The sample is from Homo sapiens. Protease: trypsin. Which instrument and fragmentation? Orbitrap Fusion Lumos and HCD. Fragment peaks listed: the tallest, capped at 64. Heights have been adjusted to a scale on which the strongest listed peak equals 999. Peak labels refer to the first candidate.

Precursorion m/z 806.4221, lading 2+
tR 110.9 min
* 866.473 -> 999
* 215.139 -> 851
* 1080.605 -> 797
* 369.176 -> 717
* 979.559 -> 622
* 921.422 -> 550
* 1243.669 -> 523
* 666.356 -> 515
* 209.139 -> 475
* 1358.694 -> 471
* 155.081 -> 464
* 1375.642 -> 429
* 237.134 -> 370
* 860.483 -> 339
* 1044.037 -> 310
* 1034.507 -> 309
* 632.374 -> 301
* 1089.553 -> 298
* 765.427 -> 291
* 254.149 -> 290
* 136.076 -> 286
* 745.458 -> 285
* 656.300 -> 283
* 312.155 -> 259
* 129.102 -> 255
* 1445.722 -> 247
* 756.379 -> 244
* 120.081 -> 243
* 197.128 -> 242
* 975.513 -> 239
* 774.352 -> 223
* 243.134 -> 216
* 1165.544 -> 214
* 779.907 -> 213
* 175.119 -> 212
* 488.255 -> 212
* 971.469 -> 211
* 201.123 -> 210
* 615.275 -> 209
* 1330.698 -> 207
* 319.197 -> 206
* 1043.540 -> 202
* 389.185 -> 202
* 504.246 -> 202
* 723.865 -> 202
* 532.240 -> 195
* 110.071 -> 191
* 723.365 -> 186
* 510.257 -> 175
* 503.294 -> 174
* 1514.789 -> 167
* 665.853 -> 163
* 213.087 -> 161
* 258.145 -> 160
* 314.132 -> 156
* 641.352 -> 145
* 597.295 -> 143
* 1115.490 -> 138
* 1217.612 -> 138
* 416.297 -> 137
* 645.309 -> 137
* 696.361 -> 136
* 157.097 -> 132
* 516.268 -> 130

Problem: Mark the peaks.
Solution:
mz,ion
175.119,y1 +R
503.294,y5
666.356,y6 +Y
765.427,y7 +V
866.473,y8 +T
979.559,y9 +I
1080.605,y10 +T
1243.669,y11 +Y
1358.694,y12 +D
1514.789,y14 +GV
155.081,b2 +PG
254.149,b3 +V
369.176,b4 +D
532.240,b5 +Y
615.275,b6-H2O
504.246,a5
258.145,internal VTG
136.076,immonium Y

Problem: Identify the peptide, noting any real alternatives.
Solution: PGVDYTITVYAVTGR [99%]

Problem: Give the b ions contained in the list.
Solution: b2, b3, b4 and b5.

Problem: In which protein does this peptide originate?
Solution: Fibronectin (FN1, P02751), residues 1601 to 1615.

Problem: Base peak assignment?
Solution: The ion at m/z 866.473 is y8, corresponding to the last 8 residues (TVYAVTGR), charge 1+.